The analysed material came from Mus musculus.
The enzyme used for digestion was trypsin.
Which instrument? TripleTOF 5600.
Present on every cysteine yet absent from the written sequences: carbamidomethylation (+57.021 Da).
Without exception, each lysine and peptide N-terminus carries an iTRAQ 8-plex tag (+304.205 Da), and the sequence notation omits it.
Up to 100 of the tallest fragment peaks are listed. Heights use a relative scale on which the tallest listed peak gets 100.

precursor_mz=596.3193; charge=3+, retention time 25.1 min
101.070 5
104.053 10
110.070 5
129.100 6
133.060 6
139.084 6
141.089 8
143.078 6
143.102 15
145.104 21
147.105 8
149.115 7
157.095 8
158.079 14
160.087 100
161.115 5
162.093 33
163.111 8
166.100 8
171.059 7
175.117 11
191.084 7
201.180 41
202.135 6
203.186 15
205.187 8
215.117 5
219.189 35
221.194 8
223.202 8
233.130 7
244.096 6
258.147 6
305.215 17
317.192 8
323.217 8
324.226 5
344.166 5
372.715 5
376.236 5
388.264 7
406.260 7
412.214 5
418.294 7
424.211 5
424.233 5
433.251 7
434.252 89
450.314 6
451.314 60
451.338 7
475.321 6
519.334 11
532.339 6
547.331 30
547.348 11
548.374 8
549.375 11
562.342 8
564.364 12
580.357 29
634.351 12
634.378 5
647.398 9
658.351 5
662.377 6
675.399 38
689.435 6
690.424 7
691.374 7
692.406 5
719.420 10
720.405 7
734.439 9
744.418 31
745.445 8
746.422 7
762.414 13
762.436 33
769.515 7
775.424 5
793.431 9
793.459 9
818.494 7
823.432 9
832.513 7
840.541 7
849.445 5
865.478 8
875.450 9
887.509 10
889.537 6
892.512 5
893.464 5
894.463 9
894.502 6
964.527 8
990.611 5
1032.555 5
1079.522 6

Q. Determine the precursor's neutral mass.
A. Applying (m/z − 1.00728) × 3 yields 1785.936 Da.

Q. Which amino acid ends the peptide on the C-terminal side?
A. Lysine, written K.

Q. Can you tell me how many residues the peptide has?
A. Number of residues: 10.

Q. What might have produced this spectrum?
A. ELQSMADQEK [high]

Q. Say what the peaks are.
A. {"101.070": "Q immonium", "104.053": "M immonium", "406.260": "a(1)", "434.252": "b(1)", "451.314": "y(1)", "519.334": "a(2)", "547.331": "b(2)", "562.342": "y(2)-H2O", "580.357": "y(2)", "647.398": "a(3)", "675.399": "b(3)", "691.374": "y(3)-NH3", "744.418": "b(4)-H2O", "762.436": "b(4)", "823.432": "y(4)", "875.450": "b(5)-H2O", "893.464": "b(5)", "894.463": "y(5)", "1079.522": "b(7)"}

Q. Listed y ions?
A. y1, y2, y4 and y5.

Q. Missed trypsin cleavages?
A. None.

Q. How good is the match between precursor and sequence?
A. The error is -1.8 ppm relative to the theoretical m/z of 596.3204.

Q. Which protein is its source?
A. Pyrroline-5-carboxylate reductase 2 (Pycr2, Q922Q4), residues 267 to 276.